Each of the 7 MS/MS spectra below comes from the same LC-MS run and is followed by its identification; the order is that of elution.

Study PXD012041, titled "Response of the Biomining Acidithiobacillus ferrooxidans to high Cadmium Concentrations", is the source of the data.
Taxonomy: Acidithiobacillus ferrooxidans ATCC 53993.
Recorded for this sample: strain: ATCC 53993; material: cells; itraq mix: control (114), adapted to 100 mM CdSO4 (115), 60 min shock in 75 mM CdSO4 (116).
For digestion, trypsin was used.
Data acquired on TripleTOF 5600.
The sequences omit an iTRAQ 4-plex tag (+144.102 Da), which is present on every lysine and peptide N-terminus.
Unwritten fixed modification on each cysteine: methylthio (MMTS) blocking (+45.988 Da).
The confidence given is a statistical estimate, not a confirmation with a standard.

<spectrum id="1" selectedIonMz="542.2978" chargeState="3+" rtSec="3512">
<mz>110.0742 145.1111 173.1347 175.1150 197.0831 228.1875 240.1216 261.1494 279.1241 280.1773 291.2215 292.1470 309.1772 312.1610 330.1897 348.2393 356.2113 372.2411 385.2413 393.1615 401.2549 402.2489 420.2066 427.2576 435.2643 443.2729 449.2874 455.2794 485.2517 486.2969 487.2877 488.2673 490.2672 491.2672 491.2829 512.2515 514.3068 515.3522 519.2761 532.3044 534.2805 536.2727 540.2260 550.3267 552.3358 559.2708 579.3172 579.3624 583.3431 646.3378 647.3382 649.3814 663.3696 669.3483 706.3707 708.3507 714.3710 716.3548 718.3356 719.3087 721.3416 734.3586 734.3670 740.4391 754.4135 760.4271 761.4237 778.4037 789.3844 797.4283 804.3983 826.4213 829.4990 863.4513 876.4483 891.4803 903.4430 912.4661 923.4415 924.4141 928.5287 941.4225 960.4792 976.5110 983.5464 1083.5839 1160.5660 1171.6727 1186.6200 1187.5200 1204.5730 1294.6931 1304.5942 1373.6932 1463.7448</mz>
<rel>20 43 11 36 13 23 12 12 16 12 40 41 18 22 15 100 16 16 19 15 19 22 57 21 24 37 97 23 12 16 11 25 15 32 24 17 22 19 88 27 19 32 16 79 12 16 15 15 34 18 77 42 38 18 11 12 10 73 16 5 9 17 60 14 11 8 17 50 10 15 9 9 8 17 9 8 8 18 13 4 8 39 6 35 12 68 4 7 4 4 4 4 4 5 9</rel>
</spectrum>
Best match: M[+15.9949]QVQSLEVTTGK (confidence 0.99)
Intensity explained: 32%
Organism: Acidithiobacillus ferrooxidans
Fragment assignments: 145.11 (whole tag) | 292.15 (b1) | 348.24 (y2) | 420.21 (b2) | 449.29 (y3) | 455.28 (b3-CH4SO) | 491.28 (a3) | 519.28 (b3) | 647.34 (b4) | 706.37 (a5) | 716.35 (b5-H2O) | 734.37 (b5) | 761.42 (y6-NH3)

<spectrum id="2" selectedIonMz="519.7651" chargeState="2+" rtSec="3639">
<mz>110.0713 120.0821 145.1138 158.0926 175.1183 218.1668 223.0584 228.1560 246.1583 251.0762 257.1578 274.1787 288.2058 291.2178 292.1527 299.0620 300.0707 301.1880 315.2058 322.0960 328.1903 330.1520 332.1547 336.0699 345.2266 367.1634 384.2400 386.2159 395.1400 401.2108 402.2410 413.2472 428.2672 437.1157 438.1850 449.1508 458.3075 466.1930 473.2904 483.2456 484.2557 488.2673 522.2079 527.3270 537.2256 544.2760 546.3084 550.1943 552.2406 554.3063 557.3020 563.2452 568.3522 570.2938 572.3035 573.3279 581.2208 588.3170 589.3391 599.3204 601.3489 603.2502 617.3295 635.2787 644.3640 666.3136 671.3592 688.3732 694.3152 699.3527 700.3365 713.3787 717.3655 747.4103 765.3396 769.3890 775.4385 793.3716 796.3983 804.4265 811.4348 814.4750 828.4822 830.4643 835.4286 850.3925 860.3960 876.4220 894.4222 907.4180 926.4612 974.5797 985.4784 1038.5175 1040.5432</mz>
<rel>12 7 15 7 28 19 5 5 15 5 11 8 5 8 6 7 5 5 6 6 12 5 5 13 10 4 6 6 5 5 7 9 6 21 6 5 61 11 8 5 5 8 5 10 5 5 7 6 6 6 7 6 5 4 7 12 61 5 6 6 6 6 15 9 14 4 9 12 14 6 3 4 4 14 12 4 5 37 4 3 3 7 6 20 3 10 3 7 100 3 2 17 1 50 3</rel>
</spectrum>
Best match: TCADIAVR (confidence 0.99)
Intensity explained: 37%
Organism: Acidithiobacillus ferrooxidans
Fragment assignments: 158.09 (y1-NH3) | 175.12 (y1) | 246.16 (b1) | 257.16 (y2-NH3) | 336.07 (internal-CAD) | 345.23 (y3) | 367.16 (a2) | 449.15 (internal-CADI) | 458.31 (y4) | 466.19 (b3) | 573.33 (y5) | 581.22 (b4) | 644.36 (y6) | 666.31 (a5) | 694.32 (b5) | 765.34 (b6) | 793.37 (y7) | 1038.52 (precursor)

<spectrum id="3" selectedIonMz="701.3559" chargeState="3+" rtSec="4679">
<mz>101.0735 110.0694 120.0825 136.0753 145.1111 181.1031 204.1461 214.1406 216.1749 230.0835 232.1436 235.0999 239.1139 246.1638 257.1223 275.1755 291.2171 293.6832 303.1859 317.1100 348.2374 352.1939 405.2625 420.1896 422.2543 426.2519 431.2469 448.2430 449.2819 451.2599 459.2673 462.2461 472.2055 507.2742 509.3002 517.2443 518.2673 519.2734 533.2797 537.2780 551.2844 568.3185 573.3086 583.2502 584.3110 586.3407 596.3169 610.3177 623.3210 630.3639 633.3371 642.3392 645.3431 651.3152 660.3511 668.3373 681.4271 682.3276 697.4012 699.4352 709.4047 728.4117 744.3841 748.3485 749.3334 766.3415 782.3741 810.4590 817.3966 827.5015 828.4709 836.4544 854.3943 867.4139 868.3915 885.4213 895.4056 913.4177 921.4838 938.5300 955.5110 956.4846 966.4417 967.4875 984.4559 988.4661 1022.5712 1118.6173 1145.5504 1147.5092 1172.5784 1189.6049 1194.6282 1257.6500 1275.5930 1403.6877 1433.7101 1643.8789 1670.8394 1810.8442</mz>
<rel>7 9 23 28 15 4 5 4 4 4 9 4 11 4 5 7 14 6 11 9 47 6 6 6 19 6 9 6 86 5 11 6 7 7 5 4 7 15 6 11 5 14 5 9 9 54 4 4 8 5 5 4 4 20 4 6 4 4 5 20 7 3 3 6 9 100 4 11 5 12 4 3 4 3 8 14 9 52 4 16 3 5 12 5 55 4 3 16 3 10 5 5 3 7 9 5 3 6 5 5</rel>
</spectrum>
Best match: SAFSNDFAYQQIHTGK (confidence 0.99)
Intensity explained: 68%
Organism: Acidithiobacillus ferrooxidans
Fragment assignments: 110.07 (imm. H) | 120.08 (imm. F) | 136.08 (imm. Y) | 145.11 (whole tag) | 204.15 (a1) | 232.14 (b1) | 239.11 (internal-HT) | 257.12 (internal-QQ) | 291.22 (y1) | 317.11 (internal-SND) | 348.24 (y2) | 420.19 (internal-YQQ) | 422.25 (a3) | 449.28 (y3) | 519.27 (b4-H2O) | 537.28 (b4) | 551.28 (y8-NH3++) | 586.34 (y4) | 651.32 (b5) | 660.35 (y10-NH3++) | 681.43 (y5-H2O) | 699.44 (y5) | 748.35 (b6-H2O) | 749.33 (b6-NH3) | 766.34 (b6) | 810.46 (y6-NH3) | 827.50 (y6) | 885.42 (a7) | 895.41 (b7-H2O) | 913.42 (b7) | 938.53 (y7-NH3) | 966.44 (b8-H2O) | 984.46 (b8) | 1118.62 (y8) | 1147.51 (b9) | 1275.59 (b10) | 1433.71 (y11-H2O)

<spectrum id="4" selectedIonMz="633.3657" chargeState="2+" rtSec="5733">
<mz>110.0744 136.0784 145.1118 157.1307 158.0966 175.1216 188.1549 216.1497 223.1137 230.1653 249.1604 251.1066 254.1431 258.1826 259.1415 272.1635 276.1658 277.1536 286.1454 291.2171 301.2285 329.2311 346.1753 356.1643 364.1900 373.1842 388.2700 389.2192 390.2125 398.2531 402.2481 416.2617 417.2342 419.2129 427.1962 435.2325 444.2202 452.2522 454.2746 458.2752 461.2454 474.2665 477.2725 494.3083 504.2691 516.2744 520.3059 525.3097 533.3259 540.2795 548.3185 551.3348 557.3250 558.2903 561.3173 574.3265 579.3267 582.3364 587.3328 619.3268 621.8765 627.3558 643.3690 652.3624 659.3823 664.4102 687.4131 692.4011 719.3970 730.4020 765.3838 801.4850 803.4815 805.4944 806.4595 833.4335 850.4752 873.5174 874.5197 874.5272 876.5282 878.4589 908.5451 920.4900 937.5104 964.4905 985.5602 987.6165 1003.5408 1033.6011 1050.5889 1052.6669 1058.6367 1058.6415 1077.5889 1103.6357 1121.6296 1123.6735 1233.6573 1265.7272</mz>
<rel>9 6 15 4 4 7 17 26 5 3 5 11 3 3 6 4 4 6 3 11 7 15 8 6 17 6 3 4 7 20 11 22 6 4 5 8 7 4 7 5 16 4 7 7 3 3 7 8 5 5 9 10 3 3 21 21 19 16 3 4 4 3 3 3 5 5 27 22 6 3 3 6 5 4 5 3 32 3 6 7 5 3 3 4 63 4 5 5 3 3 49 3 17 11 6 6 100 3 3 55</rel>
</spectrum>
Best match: ALSYLIANTR (confidence 0.99)
Intensity explained: 51%
Fragment assignments: 136.08 (imm. Y) | 175.12 (y1) | 188.15 (a1) | 216.15 (b1) | 249.16 (internal-YL-CO) | 259.14 (y2-NH3) | 276.17 (y2) | 277.15 (internal-YL) | 329.23 (b2) | 373.18 (y3-NH3) | 388.27 (a3) | 390.21 (y3) | 398.25 (b3-H2O) | 416.26 (b3) | 417.23 (y7-NH3++) | 444.22 (y4-NH3) | 461.25 (y4) | 477.27 (internal-LSYL) | 561.32 (b4-H2O) | 574.33 (y5) | 579.33 (b4) | 664.41 (a5) | 687.41 (y6) | 692.40 (b5) | 805.49 (b6) | 850.48 (y7) | 876.53 (b7) | 920.49 (y8-NH3) | 937.51 (y8) | 1050.59 (y9) | 1265.73 (precursor)

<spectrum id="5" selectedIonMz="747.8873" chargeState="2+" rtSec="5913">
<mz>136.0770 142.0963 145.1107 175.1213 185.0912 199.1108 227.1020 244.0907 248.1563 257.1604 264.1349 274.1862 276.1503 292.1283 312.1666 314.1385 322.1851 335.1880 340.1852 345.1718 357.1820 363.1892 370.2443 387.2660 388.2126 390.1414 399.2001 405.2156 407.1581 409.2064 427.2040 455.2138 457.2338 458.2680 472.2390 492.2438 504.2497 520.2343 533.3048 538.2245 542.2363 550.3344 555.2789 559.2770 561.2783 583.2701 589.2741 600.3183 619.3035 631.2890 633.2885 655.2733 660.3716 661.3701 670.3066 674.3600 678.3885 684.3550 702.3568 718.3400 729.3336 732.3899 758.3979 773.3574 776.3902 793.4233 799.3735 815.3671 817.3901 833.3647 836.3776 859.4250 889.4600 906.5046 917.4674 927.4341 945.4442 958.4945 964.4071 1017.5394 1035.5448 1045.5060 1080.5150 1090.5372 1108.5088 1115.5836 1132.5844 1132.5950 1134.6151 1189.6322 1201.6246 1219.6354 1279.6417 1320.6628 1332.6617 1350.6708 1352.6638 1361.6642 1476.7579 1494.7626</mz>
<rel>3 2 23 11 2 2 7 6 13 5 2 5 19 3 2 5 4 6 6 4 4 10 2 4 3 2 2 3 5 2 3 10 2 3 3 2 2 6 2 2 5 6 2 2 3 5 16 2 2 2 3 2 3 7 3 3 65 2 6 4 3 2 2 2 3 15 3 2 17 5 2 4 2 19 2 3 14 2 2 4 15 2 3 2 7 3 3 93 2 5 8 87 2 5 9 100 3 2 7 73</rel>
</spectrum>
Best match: MSPEIDQYLVR (confidence 0.99)
Intensity explained: 71%
Organism: Acidithiobacillus ferrooxidans
Fragment assignments: 136.08 (imm. Y) | 145.11 (whole tag) | 175.12 (y1) | 185.09 (internal-SP) | 227.10 (internal-PE) | 244.09 (internal-DQ) | 248.16 (a1) | 257.16 (y2-NH3) | 264.13 (internal-QY-CO) | 274.19 (y2) | 276.15 (b1) | 292.13 (internal-QY) | 335.19 (a2) | 340.19 (internal-PEI) | 345.17 (b2-H2O) | 370.24 (y3-NH3) | 387.27 (y3) | 388.21 (y6-H2O++) | 405.22 (internal-QYL) | 407.16 (internal-DQY) | 455.21 (internal-PEID) | 533.30 (y4-NH3) | 550.33 (y4) | 561.28 (a4) | 583.27 (internal-PEIDQ) | 589.27 (b4) | 661.37 (y5-NH3) | 678.39 (y5) | 684.36 (b5-H2O) | 702.36 (b5) | 776.39 (y6-NH3) | 793.42 (y6) | 799.37 (b6-H2O) | 817.39 (b6) | 889.46 (y7-NH3) | 906.50 (y7) | 927.43 (b7-H2O) | 945.44 (b7) | 1017.54 (y8-H2O) | 1035.54 (y8) | 1080.52 (a8) | 1108.51 (b8) | 1115.58 (y9-NH3) | 1132.60 (y9) | 1201.62 (y10-H2O) | 1219.64 (y10) | 1320.66 (b10) | 1494.76 (precursor)

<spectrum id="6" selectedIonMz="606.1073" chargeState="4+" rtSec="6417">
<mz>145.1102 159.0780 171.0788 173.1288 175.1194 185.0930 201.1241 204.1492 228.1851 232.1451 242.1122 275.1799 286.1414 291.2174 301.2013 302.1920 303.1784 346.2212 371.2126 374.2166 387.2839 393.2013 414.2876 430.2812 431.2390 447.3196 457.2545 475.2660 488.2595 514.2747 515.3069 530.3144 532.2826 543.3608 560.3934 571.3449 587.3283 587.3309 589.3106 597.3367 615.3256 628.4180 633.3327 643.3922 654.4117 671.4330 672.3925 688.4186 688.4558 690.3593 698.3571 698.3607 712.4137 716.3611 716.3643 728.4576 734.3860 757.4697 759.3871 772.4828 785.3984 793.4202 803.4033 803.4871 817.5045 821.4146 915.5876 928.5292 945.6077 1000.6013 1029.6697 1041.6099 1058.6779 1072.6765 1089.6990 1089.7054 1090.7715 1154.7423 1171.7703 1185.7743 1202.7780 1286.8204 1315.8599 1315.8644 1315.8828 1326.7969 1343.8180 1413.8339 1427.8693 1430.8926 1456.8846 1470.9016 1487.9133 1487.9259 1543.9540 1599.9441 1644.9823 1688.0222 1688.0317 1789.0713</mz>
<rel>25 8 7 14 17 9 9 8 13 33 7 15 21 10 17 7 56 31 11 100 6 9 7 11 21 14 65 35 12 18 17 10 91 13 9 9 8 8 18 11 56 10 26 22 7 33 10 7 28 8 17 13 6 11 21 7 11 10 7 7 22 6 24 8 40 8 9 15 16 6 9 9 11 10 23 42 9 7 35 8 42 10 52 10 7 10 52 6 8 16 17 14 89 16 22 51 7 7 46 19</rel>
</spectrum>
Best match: SAATGTTSLGDLIKEQLKR (confidence 0.99)
Intensity explained: 59%
Fragment assignments: 145.11 (whole tag) | 159.08 (internal-TG) | 173.13 (internal-SL-CO) | 175.12 (y1) | 201.12 (internal-SL) | 204.15 (a1) | 232.15 (b1) | 275.18 (a2) | 286.14 (internal-LGD) | 303.18 (b2) | 346.22 (a3) | 374.22 (b3) | 430.28 (y2-NH3) | 447.32 (y2) | 457.25 (b4-H2O) | 475.27 (b4) | 514.27 (b5-H2O) | 532.28 (b5) | 560.39 (y3) | 615.33 (b6-H2O) | 628.42 (internal-LIKE) | 633.33 (b6) | 643.39 (internal-IKEQ) | 671.43 (y4-NH3) | 688.46 (y4) | 716.36 (b7-H2O) | 734.39 (b7) | 793.42 (a8) | 803.40 (b8-H2O) | 817.50 (y5) | 821.41 (b8) | 1072.68 (y6-NH3) | 1089.70 (y6) | 1185.77 (y7-NH3) | 1202.78 (y7) | 1315.86 (y8) | 1430.89 (y9) | 1470.90 (y10-NH3) | 1487.91 (y10) | 1688.03 (y12) | 1789.07 (y13)

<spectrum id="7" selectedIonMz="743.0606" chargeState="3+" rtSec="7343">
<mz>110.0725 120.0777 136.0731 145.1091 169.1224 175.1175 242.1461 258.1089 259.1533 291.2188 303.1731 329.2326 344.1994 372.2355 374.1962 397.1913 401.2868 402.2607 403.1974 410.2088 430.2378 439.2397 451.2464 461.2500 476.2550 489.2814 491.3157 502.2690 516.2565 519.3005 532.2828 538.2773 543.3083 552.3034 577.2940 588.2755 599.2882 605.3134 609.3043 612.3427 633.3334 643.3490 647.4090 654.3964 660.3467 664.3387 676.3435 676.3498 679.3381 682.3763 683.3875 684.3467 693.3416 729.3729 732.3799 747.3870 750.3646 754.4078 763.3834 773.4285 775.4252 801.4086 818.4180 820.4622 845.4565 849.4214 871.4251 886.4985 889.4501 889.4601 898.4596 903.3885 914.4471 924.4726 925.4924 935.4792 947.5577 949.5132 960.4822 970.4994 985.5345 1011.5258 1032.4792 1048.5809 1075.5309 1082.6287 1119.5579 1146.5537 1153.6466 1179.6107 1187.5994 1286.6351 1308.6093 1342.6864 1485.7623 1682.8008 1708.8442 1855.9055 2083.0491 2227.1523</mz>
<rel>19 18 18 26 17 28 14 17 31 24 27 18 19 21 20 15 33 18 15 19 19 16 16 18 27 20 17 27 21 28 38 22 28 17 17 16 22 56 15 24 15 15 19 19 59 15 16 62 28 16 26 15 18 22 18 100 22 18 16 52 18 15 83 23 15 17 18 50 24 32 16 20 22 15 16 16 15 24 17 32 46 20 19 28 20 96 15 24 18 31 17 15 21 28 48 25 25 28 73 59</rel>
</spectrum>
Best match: NLFYLEVNRDSESDLLR (confidence 0.90)
Intensity explained: 15%
Organism: Acidithiobacillus ferrooxidans
Fragment assignments: 120.08 (imm. F) | 136.07 (imm. Y) | 145.11 (whole tag) | 175.12 (y1) | 259.15 (b1) | 372.24 (b2) | 401.29 (y3) | 410.21 (y7++) | 491.32 (a3) | 502.27 (b3-NH3) | 519.30 (b3) | 682.38 (b4) | 732.38 (y6) | 801.41 (y7-H2O) | 924.47 (b6) | 1286.64 (y11-NH3) | 1708.84 (y14) | 1855.91 (y15)